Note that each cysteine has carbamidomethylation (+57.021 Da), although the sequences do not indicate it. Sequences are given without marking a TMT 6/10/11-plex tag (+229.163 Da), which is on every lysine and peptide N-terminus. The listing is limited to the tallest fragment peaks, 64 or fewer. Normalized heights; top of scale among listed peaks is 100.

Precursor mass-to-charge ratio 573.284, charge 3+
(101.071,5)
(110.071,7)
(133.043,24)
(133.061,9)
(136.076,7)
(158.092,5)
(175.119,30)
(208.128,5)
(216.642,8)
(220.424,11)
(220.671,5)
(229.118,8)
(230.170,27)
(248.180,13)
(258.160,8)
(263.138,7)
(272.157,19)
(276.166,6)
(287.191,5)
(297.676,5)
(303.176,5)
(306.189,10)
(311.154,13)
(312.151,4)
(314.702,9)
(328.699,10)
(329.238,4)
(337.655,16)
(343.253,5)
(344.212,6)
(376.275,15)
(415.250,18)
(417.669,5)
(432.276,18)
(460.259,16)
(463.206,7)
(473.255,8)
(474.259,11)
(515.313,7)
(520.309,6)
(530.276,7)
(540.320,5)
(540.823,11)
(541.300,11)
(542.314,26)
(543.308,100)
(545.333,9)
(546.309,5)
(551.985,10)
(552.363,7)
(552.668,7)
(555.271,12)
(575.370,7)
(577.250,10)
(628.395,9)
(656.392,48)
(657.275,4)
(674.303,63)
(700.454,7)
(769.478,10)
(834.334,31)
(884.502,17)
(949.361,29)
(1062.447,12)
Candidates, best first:
#1 GQQILN(+0.98)CPNCQR (99%)
Elemental formula: C66[13C]4H117N22[15N]O23S2
Monoisotopic mass: 1716.8239 Da
Bonds covered: 11 of 11
Precursor neutral mass: 1716.830 Da
Ions assigned: 101.071 immonium Q; 133.043 immonium C(cam); 158.092 y(1)-17; 175.119 y(1); 229.118 internal LN(+0.98); 230.170 cleaved tag; 287.191 b(1); 303.176 y(2); 337.655 y(5)^2+; 415.250 b(2); 417.669 y(6)^2+; 463.206 y(3); 515.313 a(3); 543.308 b(3); 577.250 y(4); 628.395 a(4); 656.392 b(4); 657.275 y(5)-17; 674.303 y(5); 769.478 b(5); 834.334 y(6); 884.502 b(6); 949.361 y(7); 1062.447 y(8)

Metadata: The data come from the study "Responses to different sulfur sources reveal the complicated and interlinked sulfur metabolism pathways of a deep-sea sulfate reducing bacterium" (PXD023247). The sample was obtained from Oceanidesulfovibrio marinus. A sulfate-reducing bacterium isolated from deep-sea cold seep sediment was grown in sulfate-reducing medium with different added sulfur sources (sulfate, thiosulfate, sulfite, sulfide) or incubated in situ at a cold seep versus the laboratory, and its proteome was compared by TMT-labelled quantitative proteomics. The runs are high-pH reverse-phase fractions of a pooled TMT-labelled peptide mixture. Recorded for this sample: run type: fraction series; strain: CS1; material: cells. Protease used: trypsin. Fragmentation: HCD; instrument: Q Exactive Plus.